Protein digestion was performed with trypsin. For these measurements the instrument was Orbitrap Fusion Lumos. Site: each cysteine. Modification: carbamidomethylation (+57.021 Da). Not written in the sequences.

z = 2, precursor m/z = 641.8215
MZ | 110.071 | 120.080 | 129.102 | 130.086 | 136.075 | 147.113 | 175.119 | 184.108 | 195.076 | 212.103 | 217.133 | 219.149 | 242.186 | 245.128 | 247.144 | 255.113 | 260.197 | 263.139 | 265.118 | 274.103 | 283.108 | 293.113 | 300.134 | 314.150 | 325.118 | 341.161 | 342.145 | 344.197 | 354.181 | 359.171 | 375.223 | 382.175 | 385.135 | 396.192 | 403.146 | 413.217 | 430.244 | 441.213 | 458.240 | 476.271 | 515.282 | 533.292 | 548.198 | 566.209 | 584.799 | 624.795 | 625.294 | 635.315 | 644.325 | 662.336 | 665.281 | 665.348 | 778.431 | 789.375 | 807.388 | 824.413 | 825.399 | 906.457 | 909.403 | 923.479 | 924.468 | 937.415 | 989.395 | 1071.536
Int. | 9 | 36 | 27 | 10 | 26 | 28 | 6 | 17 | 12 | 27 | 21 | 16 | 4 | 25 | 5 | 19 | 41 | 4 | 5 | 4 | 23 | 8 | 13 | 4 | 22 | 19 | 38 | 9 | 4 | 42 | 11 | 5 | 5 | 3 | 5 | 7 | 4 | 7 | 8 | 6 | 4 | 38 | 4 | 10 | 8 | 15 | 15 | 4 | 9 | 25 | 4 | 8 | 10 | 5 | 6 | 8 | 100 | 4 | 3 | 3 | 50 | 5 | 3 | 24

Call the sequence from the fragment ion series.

Charge 2+ and m/z 641.8215 put the neutral mass of the precursor at 1281.628 Da.

y series, C-terminal end first, starting from the mass of water plus a proton (19.018):
y1 147.113: +128.095 = K
y2 260.197: +113.084 = L/I
y3 375.223: +115.026 = D
y4 476.271: +101.048 = T
y5 533.292: +57.021 = G
y6 662.336: +129.044 = tentatively E
y7 825.399: +163.063 = Y
y8 924.468: +99.069 = V
y9 1071.536: +147.068 = F
From: last y ion; to: whole peptide (MH+); difference: 211.10 = tentatively N + P, order unknown

In the b series, reading runs from the N-terminus and begins at a proton (1.007):
b2 212.103: +211.096 = tentatively N + P, order unknown
b3 359.171: +147.068 = F
b4 458.240: +99.069 = V

Reading, N- to C-terminus: <gap 211.096>FVY<gap 129.044>GTDLK (unresolved stretches are given as masses). L stands for leucine or isoleucine, which have the same mass.

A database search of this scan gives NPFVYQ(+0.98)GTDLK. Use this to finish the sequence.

Gap 211.096 -> NP (211.096)
Gap 129.044 -> Q(+0.98) (129.043)
Whole peptide: calculated 1281.624 Da, measured 1281.628.

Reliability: 99%
Peak annotations: Imm-F = 120.08, y1-H2O = 129.10, y1-NH3 = 130.09, Imm-Y = 136.08, y1 = 147.11, a2 = 184.11, b2-NH3 = 195.08, b2 = 212.10, int PF-CO = 217.13, int FV-CO = 219.15, y2-H2O = 242.19, int PF = 245.13, int FV = 247.14, y2 = 260.20, int VY = 263.14, int YQ(+0.98)-CO = 265.12, int GTD = 274.10, int YQ(+0.98) = 293.11, b3-H2O = 341.16, b3-NH3 = 342.15, int PFV = 344.20, b3 = 359.17, y3 = 375.22, int Q(+0.98)GTD = 403.15, a4 = 430.24, b4-NH3 = 441.21, b4 = 458.24, y4 = 476.27, y5-H2O = 515.28, y5 = 533.29, y10++ = 584.80, y6-H2O = 644.33, y6 = 662.34, y7-H2O = 807.39, y7 = 825.40, y8-H2O = 906.46, y8 = 924.47, y9 = 1071.54